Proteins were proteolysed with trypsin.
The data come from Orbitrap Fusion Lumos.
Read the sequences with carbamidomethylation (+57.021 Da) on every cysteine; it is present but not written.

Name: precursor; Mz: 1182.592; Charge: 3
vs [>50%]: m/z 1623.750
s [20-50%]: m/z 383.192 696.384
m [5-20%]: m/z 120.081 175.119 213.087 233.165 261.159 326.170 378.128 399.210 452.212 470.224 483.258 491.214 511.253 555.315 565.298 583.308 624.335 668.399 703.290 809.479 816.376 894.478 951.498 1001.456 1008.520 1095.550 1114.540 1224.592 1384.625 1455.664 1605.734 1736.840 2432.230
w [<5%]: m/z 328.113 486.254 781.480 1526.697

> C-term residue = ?
Arginine, symbol R.

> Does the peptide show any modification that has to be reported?
No modifications to list.

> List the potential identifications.
LFDDPDLGGAIPLGDSLLLPAACESGGPTPSLSHR
Match probability: 99%

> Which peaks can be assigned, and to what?
120.081 imm(F); 175.119 y1; 213.087 int DP; 233.165 a2; 261.159 b2; 326.170 int PDL; 328.113 int DDP; 378.128 int FDD; 383.192 int PDLG; 399.210 y3; 470.224 int PLGDS; 491.214 b4; 511.253 int PDLGGA; 583.308 int PLGDSL; 696.384 y6; 703.290 b6; 816.376 b7; 894.478 y8; 951.498 y9; 1001.456 b10; 1008.520 y10; 1095.550 y11; 1114.540 b11; 1224.592 y12; 1384.625 y13; 1455.664 y14; 1526.697 y15; 1605.734 y16-H2O; 1623.750 y16; 1736.840 y17; 2432.230 y24